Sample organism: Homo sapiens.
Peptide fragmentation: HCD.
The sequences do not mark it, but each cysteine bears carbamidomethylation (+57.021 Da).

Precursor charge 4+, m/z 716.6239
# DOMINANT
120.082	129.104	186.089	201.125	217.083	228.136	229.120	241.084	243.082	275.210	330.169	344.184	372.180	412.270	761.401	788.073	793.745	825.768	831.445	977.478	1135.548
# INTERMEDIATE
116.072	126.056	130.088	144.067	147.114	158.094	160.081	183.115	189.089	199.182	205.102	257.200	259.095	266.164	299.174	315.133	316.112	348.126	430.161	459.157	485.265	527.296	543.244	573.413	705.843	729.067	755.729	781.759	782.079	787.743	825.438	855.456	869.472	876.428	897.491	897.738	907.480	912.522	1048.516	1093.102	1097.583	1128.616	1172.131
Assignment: [Acetyl]-TDLLNAEDIKKAVGAFSATDSFDHKK
Confidence: 0.99
Chemical formula: C126H199N33O43
Intensity explained: 71%
Taxon: Homo sapiens
Explained peaks: 372.180 = b3 | 201.125 = int DL-CO | 241.084 = b2-H2O | 129.104 = y1-H2O | 793.745 = y22³⁺ | 120.082 = immonium F | 229.120 = int DL | 344.184 = a3 | 831.445 = y23³⁺ | 412.270 = y3 | 228.136 = int LN | 977.478 = y8 | 761.401 = y6 | 217.083 = int TD | 186.089 = int NA | 275.210 = y2 | 1135.548 = y10 | 876.428 = y7 | 158.094 = int NA-CO | 144.067 = b1 | 147.114 = y1 | 1048.516 = y9 | 430.161 = int NAED | 257.200 = y2-H2O | 485.265 = b4 | 755.729 = y21³⁺ | 266.164 = int HK | 299.174 = int LNA | 527.296 = y4 | 705.843 = y13²⁺ | 259.095 = b2 | 315.133 = int NAE | 116.072 = a1 | 189.089 = int TD-CO | 130.088 = y1-NH3 | 907.480 = y25³⁺